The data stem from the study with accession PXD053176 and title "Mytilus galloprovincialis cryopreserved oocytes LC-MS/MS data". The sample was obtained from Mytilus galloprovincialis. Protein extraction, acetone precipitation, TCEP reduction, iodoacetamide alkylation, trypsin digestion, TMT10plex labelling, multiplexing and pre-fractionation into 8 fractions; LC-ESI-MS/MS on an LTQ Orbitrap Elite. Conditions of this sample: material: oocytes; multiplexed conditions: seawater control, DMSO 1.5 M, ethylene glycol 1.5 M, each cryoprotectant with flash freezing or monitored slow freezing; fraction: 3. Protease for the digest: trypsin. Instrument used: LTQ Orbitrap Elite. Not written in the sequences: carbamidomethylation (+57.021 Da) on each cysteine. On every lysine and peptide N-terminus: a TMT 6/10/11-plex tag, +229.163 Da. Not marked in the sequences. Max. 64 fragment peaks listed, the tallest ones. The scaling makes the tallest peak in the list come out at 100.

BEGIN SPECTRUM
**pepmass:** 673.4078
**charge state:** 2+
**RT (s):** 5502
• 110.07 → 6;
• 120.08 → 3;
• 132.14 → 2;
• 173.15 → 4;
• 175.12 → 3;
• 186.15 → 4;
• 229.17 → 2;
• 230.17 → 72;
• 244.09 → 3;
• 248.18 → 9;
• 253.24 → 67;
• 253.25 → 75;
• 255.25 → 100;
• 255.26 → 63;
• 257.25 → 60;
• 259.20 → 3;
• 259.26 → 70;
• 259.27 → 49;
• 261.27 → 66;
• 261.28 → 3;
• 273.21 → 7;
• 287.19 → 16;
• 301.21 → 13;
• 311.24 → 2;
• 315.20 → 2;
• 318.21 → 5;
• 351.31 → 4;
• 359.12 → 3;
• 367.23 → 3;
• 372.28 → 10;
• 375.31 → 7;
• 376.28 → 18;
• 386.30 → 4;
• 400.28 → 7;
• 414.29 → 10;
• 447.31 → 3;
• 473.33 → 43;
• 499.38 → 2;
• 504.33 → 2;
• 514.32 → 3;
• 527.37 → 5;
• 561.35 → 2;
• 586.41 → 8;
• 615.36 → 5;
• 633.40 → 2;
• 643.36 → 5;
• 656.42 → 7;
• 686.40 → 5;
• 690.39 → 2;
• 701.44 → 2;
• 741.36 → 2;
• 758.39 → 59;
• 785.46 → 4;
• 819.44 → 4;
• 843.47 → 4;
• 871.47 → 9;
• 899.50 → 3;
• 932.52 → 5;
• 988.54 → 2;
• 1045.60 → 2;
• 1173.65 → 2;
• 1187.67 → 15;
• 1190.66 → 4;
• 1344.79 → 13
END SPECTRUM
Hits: {"ALLEENAK": 0.90}
Modified residues: only the fixed ones
Monoisotopic mass: 1344.8019 Da
Intensity explained: 16%
Backbone bonds with an ion: 7 of 7
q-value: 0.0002
Precursor neutral mass: 1344.801 Da
Stretches of unproven order: none
Interpreted peaks:
- tag ion, 230.17
- a1, 273.21
- b1, 301.21
- y1, 376.28
- a2, 386.30
- b2, 414.29
- y2, 447.31
- a3, 499.38
- b3, 527.37
- y3, 561.35
- b4, 656.42
- y4, 690.39
- b5, 785.46
- y5, 819.44
- b6, 899.50
- y6, 932.52
- y7, 1045.60
Likely co-fragmented peptide: GINEDIPK/2 at m/z 672.40, with b2 400.28, y2 473.33, b3 514.32, y3 586.41, b4 643.36, y4 701.44, b5 758.39, b6 871.47